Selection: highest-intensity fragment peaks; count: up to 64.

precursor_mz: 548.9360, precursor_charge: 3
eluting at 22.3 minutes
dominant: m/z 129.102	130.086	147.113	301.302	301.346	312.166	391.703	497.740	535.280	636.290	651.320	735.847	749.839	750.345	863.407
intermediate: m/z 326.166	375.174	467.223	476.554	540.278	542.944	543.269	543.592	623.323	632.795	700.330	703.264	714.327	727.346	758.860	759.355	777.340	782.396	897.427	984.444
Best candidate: IDREHPDMRNYAK
Estimated probability: 99%
PTMs: none; Elemental formula: C69H109N23O22S; Precursor error: +1.4 ppm; Cleavages seen: 6 of 12; Protein match: Secernin-3 (Scrn3, Q3TMH2)
Explained peaks:
y1-H2O	129.102
y1-NH3	130.086
y1	147.113
b5++	326.166
y6++	391.703
y8++	497.740
prec-NH3+++	543.269
a5	623.323
b10++	632.795
b5	651.320
y11-NH3++	700.330
b11++	714.327
b12++	749.839
b12++ iso1	750.345
y6	782.396
b7	863.407
y7	897.427

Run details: Organism: Mus musculus. Conditions of this sample: strain: C57BL/10J; extract: SDS lysate, MED FASP LysC and trypsin digest. Proteolytic enzyme: trypsin. Fragment spectra were generated by HCD and measured on Q Exactive HF.